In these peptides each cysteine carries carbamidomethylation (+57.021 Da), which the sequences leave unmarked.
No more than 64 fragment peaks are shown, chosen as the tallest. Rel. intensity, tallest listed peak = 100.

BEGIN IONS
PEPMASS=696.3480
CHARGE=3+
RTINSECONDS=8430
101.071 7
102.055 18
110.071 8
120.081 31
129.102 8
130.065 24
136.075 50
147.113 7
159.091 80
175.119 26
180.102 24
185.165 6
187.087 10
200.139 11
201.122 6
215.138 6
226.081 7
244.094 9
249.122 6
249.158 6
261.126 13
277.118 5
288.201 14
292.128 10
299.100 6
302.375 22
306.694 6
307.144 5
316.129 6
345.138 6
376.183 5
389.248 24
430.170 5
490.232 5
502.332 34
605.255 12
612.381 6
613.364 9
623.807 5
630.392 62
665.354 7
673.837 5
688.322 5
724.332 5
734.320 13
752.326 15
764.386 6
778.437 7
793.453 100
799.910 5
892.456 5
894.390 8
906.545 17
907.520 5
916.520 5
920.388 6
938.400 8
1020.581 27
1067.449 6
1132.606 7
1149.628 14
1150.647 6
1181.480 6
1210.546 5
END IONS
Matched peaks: 101.071 = Q immonium, 102.055 = E immonium, 120.081 = F immonium, 136.075 = Y immonium, 159.091 = W immonium, 175.119 = y1+, 215.138 = int LT, 244.094 = int QD, 261.126 = b2+, 288.201 = y2+, 292.128 = int YQ, 306.694 = y5-H2O++, 316.129 = int WE, 345.138 = int TQD, 389.248 = y3+, 430.170 = int WEN, 490.232 = b4+, 502.332 = y4+, 605.255 = b5+, 612.381 = y5-H2O+, 613.364 = y5-NH3+, 630.392 = y5+, 688.322 = b6-CH4SO+, 724.332 = a6+, 734.320 = b6-H2O+, 752.326 = b6+, 793.453 = y6+, 906.545 = y7+, 920.388 = b7-H2O+, 938.400 = b7+, 1020.581 = y8+, 1067.449 = b8+, 1132.606 = y9-NH3+, 1149.628 = y9+, 1150.647 = y9+ iso1, 1181.480 = b9+
Best candidate: LM[Oxidation]TQDFWENLYQLTLR
Estimated confidence: very high
Modified residues: oxidation on M2 | Order not shown by the fragments: L1-M2, T3-Q4

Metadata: Organisms in this study: Mus musculus and Rattus norvegicus. Experimental condition: material: brain membrane fraction; treatment: none (input membranes); method: Q Exactive HF-X, HCD top25. The peptides come from proteins digested with trypsin. Peptides were fragmented with HCD.